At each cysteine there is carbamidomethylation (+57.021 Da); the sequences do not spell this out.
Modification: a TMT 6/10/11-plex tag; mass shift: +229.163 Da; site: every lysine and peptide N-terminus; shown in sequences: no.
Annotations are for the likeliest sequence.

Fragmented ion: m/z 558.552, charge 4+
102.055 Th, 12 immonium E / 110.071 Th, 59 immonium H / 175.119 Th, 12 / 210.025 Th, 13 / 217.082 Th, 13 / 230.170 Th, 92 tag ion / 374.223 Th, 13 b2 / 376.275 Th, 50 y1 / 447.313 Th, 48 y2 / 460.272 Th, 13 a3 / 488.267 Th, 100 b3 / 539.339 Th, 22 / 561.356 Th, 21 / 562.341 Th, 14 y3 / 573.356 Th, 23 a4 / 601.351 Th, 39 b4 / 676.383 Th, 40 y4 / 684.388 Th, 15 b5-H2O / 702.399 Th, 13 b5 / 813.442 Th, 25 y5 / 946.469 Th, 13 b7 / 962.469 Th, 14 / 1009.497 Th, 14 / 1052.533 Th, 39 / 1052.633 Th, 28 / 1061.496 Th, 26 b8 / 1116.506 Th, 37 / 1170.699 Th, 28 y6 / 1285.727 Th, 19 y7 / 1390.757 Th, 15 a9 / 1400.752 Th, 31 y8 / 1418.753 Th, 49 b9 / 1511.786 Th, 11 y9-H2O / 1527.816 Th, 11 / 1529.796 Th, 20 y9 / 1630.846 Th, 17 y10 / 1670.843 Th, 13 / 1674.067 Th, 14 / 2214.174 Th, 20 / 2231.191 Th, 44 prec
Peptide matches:
* SGNLTEDDKHNN(+0.98)AK (uncertain)
* SGNLTEDDKHN(+0.98)NAK (outside chance)
The site of the modification is ambiguous.

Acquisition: The sample was sourced from Homo sapiens. Conditions of this sample: material: esophageal biopsy; multiplexed: Barrett's esophagus, paired adjacent normal and non-Barrett's control biopsies. The proteins had been digested by trypsin. These spectra were measured on Q Exactive HF-X. Multiply charged fragments may be listed at their singly charged m/z, since the data were charge-deconvoluted.